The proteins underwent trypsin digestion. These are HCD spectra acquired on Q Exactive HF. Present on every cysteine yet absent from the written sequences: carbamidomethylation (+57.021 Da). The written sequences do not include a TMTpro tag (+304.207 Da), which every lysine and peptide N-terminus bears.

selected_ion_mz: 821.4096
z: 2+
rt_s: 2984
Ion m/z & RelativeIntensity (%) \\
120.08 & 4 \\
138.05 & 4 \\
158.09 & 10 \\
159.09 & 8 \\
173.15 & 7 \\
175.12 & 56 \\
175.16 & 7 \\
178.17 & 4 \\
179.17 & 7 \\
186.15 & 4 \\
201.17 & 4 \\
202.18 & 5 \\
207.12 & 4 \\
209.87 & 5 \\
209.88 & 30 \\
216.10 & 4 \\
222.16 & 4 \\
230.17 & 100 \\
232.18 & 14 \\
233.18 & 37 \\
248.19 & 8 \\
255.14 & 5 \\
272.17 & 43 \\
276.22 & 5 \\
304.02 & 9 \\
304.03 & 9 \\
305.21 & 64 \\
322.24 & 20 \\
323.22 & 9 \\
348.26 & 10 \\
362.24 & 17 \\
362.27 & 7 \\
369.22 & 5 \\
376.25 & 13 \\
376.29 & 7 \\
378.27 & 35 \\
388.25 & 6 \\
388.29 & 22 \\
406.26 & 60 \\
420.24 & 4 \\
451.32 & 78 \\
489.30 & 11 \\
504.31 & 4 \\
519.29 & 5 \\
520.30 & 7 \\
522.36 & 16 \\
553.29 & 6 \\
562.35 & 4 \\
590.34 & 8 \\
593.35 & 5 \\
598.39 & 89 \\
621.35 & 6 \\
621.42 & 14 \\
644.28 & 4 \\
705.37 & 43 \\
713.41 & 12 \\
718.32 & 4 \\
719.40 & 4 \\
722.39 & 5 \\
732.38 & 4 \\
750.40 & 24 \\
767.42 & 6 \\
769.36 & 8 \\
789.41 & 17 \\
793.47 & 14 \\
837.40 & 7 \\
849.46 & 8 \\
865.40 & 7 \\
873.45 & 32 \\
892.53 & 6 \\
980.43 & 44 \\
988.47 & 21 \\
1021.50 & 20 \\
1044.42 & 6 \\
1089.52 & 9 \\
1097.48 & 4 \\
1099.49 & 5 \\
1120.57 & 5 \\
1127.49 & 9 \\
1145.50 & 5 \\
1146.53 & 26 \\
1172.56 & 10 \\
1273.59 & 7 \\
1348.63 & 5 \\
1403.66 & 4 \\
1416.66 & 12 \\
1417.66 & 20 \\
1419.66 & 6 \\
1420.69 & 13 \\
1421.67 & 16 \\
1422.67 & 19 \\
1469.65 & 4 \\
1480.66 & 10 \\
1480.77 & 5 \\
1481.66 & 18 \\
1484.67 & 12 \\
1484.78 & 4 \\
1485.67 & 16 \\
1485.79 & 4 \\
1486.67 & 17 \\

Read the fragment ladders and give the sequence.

Taking the precursor at m/z 821.4096 with its charge of 2+, we get a neutral mass of 1640.805 Da.

y ladder, starting at 19.018 for water plus a proton, read from the C-terminus:
y1 451.32: +432.30 = K(+304.21)
y2 598.39: +147.07 = F
y3 713.41: +115.02 = D
y4 873.45: +160.04 = C(+57.02)
y5 988.47: +115.02 = D
y6 1089.52: +101.05 = T
Subtract the last y ion from the whole peptide (MH+): 552.29 = a gap consistent with M(+15.99) + T, after taking off the terminal +304.21

We read the b series from the N-terminus, starting from a proton (1.007):
b1 406.26: +405.25 = T with the terminal +304.21
b2 553.29: +147.03 = M(+15.99)
b4 769.36: +216.07 = a gap consistent with D + T, or E + S

The peptide TM[+15.9949]TDCDFK is the match, with a theoretical mass of 1640.804 Da.

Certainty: very strong, 99%
Marked peaks:
- 120.08: imm F
- 305.21: whole tag
- 378.27: a_1
- 406.26: b_1
- 451.32: y_1
- 489.30: b_2-CH4SO
- 553.29: b_2
- 590.34: b_3-CH4SO
- 598.39: y_2
- 705.37: b_4-CH4SO
- 713.41: y_3
- 769.36: b_4
- 789.41: prec-CH4SO^2
- 873.45: y_4
- 980.43: b_6-CH4SO
- 988.47: y_5
- 1089.52: y_6
- 1172.56: y_7-CH4SO